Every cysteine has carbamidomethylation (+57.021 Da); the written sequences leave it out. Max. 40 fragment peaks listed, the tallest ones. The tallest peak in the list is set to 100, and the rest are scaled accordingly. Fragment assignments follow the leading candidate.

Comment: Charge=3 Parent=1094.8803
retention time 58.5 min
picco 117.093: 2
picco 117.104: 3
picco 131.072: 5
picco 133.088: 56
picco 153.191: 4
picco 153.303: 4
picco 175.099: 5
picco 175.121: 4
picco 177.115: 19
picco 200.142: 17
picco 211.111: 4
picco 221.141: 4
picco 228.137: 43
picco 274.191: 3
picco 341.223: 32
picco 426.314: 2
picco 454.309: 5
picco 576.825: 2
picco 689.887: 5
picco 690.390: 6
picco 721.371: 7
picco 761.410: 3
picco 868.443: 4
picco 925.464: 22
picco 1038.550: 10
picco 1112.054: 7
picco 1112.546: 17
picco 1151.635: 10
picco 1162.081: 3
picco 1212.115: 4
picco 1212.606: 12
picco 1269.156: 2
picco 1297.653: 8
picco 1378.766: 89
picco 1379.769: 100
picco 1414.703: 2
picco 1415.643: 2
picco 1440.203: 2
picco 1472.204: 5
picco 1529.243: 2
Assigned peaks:
- 175.121: y1
- 761.410: y6
- 228.137: b2
- 341.223: b3
- 211.111: b2-NH3
- 200.142: a2
Best candidate: NLIDSM(+15.99)GITVPVALHLDHGDYEDALECIR
Posterior probability: 0.60
Could also be: something unlisted [0.40]
Observed mass: 3281.619 Da

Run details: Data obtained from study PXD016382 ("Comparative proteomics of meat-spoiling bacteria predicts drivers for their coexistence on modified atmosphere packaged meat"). Protease: trypsin. Measured on Q Exactive HF-X (HCD).